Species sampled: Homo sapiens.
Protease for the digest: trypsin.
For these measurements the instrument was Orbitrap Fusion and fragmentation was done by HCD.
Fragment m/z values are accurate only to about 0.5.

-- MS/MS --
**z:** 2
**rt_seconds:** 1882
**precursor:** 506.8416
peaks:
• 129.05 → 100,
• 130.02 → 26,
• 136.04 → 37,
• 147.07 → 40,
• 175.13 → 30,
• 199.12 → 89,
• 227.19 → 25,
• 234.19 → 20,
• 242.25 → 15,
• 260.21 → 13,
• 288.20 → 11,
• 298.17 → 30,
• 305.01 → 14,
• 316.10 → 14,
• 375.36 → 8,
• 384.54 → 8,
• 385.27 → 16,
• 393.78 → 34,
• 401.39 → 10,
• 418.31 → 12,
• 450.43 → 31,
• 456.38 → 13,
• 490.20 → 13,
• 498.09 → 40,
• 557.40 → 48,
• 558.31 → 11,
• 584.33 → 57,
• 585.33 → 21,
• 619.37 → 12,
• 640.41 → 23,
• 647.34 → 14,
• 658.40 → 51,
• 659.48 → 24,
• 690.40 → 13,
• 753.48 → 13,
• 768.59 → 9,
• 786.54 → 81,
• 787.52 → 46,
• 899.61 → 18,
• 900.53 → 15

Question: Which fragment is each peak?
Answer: 129.05 = y1-H2O | 147.07 = y1 | 199.12 = a2 | 227.19 = b2 | 242.25 = y2-H2O | 260.21 = y2 | 384.54 = y7-H2O++ | 393.78 = y7++ | 450.43 = y8++ | 456.38 = b4 | 498.09 = p-H2O++ | 557.40 = y5 | 558.31 = y5 isotope | 640.41 = b6 | 658.40 = y6 | 659.48 = y6 isotope | 753.48 = b7 | 768.59 = y7-H2O | 786.54 = y7 | 787.52 = y7 isotope | 899.61 = y8

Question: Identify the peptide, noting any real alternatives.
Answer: ILKTPSILK (confidence 99%)